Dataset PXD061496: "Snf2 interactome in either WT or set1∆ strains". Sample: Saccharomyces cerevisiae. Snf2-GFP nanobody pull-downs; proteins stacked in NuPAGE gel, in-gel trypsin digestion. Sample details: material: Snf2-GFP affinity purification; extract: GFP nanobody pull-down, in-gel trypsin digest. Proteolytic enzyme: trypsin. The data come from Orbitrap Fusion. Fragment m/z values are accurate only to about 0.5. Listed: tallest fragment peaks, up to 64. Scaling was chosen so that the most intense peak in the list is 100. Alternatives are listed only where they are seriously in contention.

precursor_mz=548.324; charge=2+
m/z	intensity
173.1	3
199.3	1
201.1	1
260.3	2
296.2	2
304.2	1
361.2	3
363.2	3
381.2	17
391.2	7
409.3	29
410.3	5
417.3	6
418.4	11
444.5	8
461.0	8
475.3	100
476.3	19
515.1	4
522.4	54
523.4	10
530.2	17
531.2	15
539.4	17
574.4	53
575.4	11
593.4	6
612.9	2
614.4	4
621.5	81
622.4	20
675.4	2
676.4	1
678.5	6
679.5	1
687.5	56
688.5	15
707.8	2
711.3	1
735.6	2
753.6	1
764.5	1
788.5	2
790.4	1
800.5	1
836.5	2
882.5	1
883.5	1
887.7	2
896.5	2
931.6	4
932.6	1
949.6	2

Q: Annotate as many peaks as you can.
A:
260.3,y2
361.2,y3
418.4,y4
475.3,y5
574.4,y6
687.5,y7
887.7,y9
444.5,y9^2
409.3,b4
522.4,b5
621.5,b6
678.5,b7
836.5,b9
949.6,b10
391.2,b4-18
931.6,b10-18
381.2,a4
593.4,a6
539.4,parent-18^2
410.3,b4+i
476.3,y5+i
523.4,b5+i
575.4,y6+i
622.4,b6+i
679.5,b7+i
688.5,y7+i

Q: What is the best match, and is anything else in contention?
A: (pyro)-QPSILVGGTLK
Match probability: 0.99

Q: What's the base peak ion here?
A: m/z 475.3 is labelled y5, which refers to the last 5 residues (GGTLK), charge 1+.

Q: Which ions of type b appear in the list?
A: b4, b5, b6, b7, b9 and b10.

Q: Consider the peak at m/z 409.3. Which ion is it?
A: m/z 409.3 is b4: the first 4 residues (QPSI), charge 1+.